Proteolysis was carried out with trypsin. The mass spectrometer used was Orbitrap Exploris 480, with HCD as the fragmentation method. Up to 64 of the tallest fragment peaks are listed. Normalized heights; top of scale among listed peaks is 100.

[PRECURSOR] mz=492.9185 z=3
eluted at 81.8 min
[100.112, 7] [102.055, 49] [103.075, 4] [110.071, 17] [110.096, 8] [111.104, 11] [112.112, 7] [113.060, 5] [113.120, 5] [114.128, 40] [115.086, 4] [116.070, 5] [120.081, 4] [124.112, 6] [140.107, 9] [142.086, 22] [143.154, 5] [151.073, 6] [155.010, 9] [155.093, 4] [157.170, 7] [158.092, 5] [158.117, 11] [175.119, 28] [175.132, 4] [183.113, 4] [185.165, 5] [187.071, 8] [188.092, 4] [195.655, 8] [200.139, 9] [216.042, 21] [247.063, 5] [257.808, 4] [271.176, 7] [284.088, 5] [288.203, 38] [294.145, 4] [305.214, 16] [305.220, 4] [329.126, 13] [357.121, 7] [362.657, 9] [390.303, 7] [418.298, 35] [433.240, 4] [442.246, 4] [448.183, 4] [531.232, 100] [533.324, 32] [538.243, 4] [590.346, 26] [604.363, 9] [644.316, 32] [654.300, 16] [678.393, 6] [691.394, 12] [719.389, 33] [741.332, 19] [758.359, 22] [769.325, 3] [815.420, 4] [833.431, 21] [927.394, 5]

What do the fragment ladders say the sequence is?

The precursor ion (m/z 492.9185, charge 3+) has a neutral mass of 1475.734 Da.

y ions, from the C-terminus, starting at water plus a proton (19.018):
y1 175.119: +156.101 = R
y2 288.203: +113.084 = L/I
y3 531.232: +243.029 = Y(+79.97)
y4 644.316: +113.084 = L/I
y5 758.359: +114.043 = N
Delta (MH+ - last y): 718.38 = a gap, left open

Here is the b series, read from the N-terminus and starting from a proton (1.007):
b1 418.298: +417.291 = L/I with the terminal +304.21
b2 533.324: +115.026 = D
b3 590.346: +57.022 = G
b4 719.389: +129.043 = E
b5 833.431: +114.042 = N

The peptide matched here is [+304.2071]-LDGENIY[+79.9663]IR; its mass is calculated as 1475.735 Da. The ladders do not distinguish L from I.

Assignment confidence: 0.99
Explained peaks: 102.055 -> imm E, 158.092 -> y_1-NH3, 175.119 -> y_1, 187.071 -> int GE, 216.042 -> imm Y(ph), 271.176 -> y_2-NH3, 288.203 -> y_2, 305.214 -> cleaved tag, 329.126 -> int IY[+79.9663]-CO, 357.121 -> int IY[+79.9663], 390.303 -> a_1, 418.298 -> b_1, 531.232 -> y_3, 533.324 -> b_2, 590.346 -> b_3, 644.316 -> y_4, 691.394 -> a_4, 719.389 -> b_4, 741.332 -> y_5-NH3, 758.359 -> y_5, 815.420 -> b_5-H2O, 833.431 -> b_5, 927.394 -> y_7-NH3